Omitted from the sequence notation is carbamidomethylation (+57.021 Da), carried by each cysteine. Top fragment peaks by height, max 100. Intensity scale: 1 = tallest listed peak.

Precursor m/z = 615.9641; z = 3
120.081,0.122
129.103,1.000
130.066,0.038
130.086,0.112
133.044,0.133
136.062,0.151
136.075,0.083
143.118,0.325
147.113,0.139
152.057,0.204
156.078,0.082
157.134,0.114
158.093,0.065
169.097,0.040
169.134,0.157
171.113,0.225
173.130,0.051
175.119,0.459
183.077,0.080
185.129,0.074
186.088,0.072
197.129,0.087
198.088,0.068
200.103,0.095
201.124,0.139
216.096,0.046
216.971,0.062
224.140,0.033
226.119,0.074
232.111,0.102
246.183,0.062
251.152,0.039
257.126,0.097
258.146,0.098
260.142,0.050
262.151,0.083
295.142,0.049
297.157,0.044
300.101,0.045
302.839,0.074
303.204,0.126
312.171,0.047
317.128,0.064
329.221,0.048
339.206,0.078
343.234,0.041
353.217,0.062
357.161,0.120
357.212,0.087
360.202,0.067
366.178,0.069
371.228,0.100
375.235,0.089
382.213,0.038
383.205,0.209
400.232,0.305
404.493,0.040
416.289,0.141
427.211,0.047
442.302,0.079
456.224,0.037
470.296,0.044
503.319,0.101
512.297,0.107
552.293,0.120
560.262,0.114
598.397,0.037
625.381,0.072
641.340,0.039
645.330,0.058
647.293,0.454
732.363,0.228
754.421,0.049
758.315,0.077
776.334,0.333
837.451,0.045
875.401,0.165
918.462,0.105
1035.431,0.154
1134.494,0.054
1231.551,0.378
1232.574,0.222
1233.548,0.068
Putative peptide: VAQGMKPVCVESCPQR
Match confidence: 99%
Alternative assignments: none
Error: +0.5 ppm; Intensity explained: 38%; Bond coverage: 10 of 15; Source protein: Anaerobic dimethyl sulfoxide reductase chain B (dmsB, B4EZ03); Location: 133-148; Residues the ladder does not order: V1-A2, Q3-K6, P14-Q15
Marked peaks: {"Imm-C(cam)": 133.044, "a2": 143.118, "y1-NH3": 158.093, "b2": 171.113, "y1": 175.119, "int(AQG)": 257.126, "int(QGM)": 317.128, "int(PVC)": 357.161, "y3-NH3": 383.205, "y3": 400.232, "int(PVCV)": 456.224, "y4": 560.262, "y5": 647.293, "y6-H2O": 758.315, "y6": 776.334, "y7": 875.401, "y8": 1035.431, "y9": 1134.494, "y10": 1231.551}

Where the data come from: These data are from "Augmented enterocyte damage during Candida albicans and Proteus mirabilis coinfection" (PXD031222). The study's record names Candida albicans and Proteus mirabilis HI4320. Sample conditions: strain: HI4320; medium: KBM cell culture medium; treatment: none (unconditioned medium); time: 5 h. Cleavage enzyme: trypsin. Acquired on Q Exactive HF.